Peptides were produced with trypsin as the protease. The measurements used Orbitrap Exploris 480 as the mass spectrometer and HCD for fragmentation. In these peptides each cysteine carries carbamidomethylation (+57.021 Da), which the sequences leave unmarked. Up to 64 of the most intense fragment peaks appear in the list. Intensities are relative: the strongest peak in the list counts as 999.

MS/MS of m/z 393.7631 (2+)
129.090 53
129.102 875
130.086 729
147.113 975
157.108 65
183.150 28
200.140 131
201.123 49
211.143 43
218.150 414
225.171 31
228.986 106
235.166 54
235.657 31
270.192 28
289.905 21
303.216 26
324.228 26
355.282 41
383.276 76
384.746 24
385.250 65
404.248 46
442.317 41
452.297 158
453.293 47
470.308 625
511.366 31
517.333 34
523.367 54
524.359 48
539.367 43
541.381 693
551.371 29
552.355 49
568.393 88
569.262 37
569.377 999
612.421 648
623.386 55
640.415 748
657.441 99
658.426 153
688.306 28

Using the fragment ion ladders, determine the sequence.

At charge 2+, a precursor m/z of 393.7631 gives a neutral mass of 785.512 Da.

The y-ion series, read from the C-terminus, with a start of 19.018 (water plus a proton):
y1 147.113: +128.095 = K
y2 218.150: +71.037 = A
y(n) 404.248: +186.098 = a mass that would fit W, or S + V
y(n) 517.333: +113.085 = L/I
From the final y ion to the full peptide (MH+): 269.19 = a mass that would fit L/I + R

b ions, from the N-terminus, starting at a proton (1.007):
b2 270.192: +269.185 = a mass that would fit L/I + R
b3 383.276: +113.084 = L/I
b4 470.308: +87.032 = S
b5 569.377: +99.069 = V
b6 640.415: +71.038 = A
Gap between the last b ion and the whole peptide (MH+, less water): 128.09 = K

What the steps support is <gap 269.185>LSVAK; they leave the rest open. Mass does not tell L from I, so L stands for either.

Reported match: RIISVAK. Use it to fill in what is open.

269.185: RI, 269.185 by calculation
The whole peptide comes to 785.512 Da, against 785.512 measured.

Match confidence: probable, 95%
What each peak is: 147.113: y1; 218.150: y2; 404.248: y4; 517.333: y5; 270.192: b2; 383.276: b3; 470.308: b4; 235.657: b4²⁺; 569.377: b5; 640.415: b6; 129.102: y1-H2O; 130.086: y1-NH3; 200.140: y2-H2O; 201.123: y2-NH3; 452.297: b4-H2O; 551.371: b5-H2O; 552.355: b5-NH3; 623.386: b6-NH3; 355.282: a3; 442.317: a4; 541.381: a5; 612.421: a6; 385.250: prec-NH3²⁺